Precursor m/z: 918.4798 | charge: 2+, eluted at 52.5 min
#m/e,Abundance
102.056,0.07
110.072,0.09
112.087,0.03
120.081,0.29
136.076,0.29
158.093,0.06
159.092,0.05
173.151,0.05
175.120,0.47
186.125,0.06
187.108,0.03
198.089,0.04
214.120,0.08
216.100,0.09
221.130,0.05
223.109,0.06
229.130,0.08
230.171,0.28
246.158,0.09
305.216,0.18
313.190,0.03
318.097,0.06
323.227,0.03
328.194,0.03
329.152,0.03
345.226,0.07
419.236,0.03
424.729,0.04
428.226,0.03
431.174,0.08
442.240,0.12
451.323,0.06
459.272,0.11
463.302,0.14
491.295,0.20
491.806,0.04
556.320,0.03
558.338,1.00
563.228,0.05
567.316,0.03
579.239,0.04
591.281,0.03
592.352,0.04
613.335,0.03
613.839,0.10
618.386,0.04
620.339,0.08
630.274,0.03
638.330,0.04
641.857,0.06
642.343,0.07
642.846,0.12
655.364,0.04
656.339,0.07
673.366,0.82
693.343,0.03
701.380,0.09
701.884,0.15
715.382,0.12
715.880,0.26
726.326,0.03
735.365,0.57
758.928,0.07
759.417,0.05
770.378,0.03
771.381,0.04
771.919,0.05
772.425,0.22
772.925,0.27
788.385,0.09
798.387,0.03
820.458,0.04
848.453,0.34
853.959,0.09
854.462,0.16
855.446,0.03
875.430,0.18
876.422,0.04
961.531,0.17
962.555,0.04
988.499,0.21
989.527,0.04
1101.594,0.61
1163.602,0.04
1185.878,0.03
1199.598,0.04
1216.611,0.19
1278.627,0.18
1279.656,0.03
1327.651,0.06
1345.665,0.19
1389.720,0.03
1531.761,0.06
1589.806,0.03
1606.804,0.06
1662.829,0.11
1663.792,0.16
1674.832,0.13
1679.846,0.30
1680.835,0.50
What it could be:
1. [+304.2071]-WEDILSDDVNVAR 99%
Precursor error: +3.5 ppm | Explained intensity: 55% | Bond coverage: 12 of 12 | Species: Mus musculus | Neutral mass: 1834.945 Da | Order not shown by the fragments: none
Peak labels: Imm-E 102.056, Imm-R-NH3 112.087, y1-NH3 158.093, Imm-W 159.092, y1 175.120, int VN-CO 186.125, int VN 214.120, y2-NH3 229.130, y2 246.158, tag ion 305.216, int VNV 313.190, int SDD 318.097, y3-NH3 328.194, y3 345.226, y4-NH3 442.240, y4 459.272, a1 463.302, b1 491.295, y5 558.338, a2 592.352, b2 620.339, y6-H2O 655.364, y6-NH3 656.339, y6 673.366, b3 735.365, y7-H2O 770.378, y7 788.385, a4 820.458, b4 848.453, y8 875.430, b5 961.531, y9 988.499, y10 1101.594, b7 1163.602, y11-NH3 1199.598, y11 1216.611, b8 1278.627, y12-H2O 1327.651, y12 1345.665

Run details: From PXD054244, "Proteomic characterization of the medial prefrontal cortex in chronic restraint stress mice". In terms of species, the sample is from Mus musculus. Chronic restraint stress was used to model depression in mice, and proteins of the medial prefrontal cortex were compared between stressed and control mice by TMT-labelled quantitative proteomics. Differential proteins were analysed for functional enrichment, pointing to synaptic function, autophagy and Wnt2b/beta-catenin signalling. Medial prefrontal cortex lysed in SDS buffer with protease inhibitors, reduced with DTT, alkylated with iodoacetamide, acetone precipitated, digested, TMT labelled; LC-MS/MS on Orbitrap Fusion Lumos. Experimental condition: material: medial prefrontal cortex. The protease here was trypsin. The spectra were recorded on Orbitrap Fusion Lumos.